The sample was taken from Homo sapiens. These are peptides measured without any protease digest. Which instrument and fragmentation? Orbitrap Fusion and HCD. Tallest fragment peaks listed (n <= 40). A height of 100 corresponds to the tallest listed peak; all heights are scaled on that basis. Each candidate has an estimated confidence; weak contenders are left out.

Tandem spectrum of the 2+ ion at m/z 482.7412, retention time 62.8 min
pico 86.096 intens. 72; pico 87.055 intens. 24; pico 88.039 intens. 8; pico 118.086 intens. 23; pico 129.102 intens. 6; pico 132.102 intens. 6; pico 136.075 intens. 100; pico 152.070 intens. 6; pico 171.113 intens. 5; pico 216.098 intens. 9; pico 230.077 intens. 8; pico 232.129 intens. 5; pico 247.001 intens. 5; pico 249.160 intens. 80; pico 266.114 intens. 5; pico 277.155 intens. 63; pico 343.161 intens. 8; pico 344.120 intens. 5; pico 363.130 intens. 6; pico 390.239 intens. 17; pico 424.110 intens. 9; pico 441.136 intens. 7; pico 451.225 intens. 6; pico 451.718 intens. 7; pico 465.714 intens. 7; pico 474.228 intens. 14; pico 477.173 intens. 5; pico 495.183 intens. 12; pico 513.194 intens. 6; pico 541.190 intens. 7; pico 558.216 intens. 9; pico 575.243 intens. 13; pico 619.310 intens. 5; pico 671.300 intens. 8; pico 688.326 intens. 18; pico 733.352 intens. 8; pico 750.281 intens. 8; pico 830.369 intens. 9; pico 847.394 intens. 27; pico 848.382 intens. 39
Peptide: YLIGGDNNV
Confidence in the match: 99%
Error: +1.7 ppm
Explained intensity: 77%
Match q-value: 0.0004
Protein: Kelch-like protein 22 (KLHL22, Q53GT1)
Position in protein: 352-360
Fragment annotation:
- imm(L/I), 86.10
- imm(N), 87.06
- imm(D), 88.04
- y1, 118.09
- imm(Y), 136.08
- int(IG), 171.11
- int(DN), 230.08
- y2, 232.13
- a2, 249.16
- b2, 277.16
- int(IGGD), 343.16
- int(DNN), 344.12
- b3, 390.24
- precursor-NH3(2+), 474.23
- y6-NH3, 558.22
- y6, 575.24
- b6, 619.31
- y7-NH3, 671.30
- y7, 688.33
- b7, 733.35
- b8-NH3, 830.37
- b8, 847.39